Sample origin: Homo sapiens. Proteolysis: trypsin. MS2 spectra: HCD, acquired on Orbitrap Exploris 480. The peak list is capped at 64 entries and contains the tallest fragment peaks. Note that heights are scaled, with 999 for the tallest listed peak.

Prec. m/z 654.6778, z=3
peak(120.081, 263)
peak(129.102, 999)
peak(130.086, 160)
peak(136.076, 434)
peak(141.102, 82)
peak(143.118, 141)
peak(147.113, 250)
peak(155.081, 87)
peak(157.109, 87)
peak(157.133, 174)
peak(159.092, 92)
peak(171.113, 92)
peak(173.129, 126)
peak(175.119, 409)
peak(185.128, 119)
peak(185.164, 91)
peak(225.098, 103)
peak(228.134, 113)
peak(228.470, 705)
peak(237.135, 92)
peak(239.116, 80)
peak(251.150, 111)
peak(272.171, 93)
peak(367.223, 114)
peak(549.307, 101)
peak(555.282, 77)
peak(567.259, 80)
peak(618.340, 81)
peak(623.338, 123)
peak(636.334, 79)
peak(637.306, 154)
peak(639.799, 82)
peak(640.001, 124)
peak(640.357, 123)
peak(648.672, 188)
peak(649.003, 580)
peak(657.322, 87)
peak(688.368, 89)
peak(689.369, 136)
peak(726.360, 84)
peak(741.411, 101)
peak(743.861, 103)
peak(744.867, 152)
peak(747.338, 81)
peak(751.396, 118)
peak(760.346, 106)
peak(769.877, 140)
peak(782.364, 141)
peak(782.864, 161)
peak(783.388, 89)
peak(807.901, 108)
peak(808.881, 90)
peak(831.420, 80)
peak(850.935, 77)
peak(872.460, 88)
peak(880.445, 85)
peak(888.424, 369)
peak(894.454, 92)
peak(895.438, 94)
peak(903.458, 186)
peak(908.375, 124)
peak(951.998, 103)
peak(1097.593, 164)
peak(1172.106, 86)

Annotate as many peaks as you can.
ion	m/z
y(1)+	175.119
y(6)++	367.223
y(12)++	726.360
y(15)++	903.458
b(6)+	741.411
b(7)+	872.460
b(12)++	743.861
b(14)++	850.935
b(15)++	894.454
y(1)-H2O+	157.109
y(7)-NH3+	831.420
prec-H2O+++	648.672
prec-NH3+++	649.003

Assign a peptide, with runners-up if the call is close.
RQILETMQNDRTTISR (very high)